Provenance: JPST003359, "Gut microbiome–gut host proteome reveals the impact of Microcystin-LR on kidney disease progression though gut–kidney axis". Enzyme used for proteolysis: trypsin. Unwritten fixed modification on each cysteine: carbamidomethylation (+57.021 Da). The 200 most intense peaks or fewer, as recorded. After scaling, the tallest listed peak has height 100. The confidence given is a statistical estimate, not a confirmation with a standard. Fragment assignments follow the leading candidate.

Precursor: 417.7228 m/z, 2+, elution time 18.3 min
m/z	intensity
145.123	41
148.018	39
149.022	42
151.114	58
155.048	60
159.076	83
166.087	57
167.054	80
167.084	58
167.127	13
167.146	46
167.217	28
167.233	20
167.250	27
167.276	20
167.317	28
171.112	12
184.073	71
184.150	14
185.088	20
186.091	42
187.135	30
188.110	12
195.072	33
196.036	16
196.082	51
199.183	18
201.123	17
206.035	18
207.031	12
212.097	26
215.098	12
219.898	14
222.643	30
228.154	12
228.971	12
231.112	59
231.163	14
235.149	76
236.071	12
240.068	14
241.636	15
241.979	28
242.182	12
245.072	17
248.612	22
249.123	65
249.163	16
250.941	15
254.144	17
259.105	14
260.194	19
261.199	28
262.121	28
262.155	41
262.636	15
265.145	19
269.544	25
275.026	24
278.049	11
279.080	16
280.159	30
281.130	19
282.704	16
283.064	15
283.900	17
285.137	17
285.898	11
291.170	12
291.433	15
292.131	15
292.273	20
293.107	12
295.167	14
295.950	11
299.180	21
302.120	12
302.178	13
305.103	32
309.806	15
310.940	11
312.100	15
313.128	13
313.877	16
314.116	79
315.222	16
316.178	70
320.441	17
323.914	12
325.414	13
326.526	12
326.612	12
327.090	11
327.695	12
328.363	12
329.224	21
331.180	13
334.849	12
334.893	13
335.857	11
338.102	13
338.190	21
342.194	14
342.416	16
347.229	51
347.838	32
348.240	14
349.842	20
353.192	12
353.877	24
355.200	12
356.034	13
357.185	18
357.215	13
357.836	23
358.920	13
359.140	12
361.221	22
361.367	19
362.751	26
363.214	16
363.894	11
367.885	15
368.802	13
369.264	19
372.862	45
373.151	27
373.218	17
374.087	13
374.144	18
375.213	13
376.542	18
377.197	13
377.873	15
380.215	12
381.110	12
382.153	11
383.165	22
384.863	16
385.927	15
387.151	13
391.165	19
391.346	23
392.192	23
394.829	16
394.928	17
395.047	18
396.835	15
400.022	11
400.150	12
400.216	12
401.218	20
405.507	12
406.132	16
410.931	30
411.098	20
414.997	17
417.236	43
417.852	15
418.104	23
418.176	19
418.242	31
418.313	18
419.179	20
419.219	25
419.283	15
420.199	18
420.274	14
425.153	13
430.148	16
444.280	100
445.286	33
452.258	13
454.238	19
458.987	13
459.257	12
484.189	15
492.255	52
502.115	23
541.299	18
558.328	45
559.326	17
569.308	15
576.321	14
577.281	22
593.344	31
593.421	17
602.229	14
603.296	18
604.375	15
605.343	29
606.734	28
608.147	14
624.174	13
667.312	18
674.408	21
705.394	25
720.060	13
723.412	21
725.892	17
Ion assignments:
* 260.19 = y2
* 347.23 = y3
* 444.28 = y4
* 222.64 = y4 2+
* 558.33 = y5
* 705.39 = y6
* 391.17 = b3
* 329.22 = y3-H2O
* 541.30 = y5-NH3
* 259.11 = b2-H2O
* 373.15 = b3-H2O
* 249.12 = a2
* 445.29 = y4 M+1
* 559.33 = y5 M+1
Peptide: EFNPSLK (0.90)
Cleavages seen: 5 of 6; Residues the ladder does not order: L6-K7